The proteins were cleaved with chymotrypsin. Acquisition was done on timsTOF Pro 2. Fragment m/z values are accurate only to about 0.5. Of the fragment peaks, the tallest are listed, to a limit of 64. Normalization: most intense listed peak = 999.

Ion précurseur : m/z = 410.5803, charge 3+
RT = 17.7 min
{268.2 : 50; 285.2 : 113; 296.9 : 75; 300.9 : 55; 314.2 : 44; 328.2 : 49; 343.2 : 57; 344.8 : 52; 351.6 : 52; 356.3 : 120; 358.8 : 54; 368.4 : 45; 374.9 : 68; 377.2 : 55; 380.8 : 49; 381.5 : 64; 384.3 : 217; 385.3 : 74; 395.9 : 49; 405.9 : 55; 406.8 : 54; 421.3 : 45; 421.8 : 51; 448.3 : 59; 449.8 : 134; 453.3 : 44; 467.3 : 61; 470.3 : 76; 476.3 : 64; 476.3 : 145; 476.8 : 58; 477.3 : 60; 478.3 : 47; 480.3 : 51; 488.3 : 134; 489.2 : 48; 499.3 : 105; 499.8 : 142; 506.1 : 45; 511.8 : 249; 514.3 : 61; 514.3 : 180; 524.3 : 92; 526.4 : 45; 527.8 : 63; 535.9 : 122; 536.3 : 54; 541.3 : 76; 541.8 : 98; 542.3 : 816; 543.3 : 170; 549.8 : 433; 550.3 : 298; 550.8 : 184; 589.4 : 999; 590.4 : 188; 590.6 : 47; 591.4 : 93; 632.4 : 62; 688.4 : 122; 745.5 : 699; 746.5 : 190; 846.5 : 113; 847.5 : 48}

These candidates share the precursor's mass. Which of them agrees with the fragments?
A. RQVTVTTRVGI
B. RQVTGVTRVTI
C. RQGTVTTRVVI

RQVTGVTRVTI, listed as B.

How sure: 0.99
Identified fragments:
mz,ion
589.4,y5
542.3,b5
745.5,y7
549.8,b10++
384.3,b3
746.5,y7 isotope
590.4,y5 isotope
543.3,b5 isotope
488.3,y4
449.8,b8++
688.4,y6
356.3,a3
846.5,y8
285.2,b2
499.3,b9++
524.3,b5-H2O
470.3,y4-H2O
385.3,b3 isotope
467.3,b4-H2O
344.8,y6++
268.2,b2-NH3
489.2,y4 isotope
847.5,y8 isotope
314.2,y3-H2O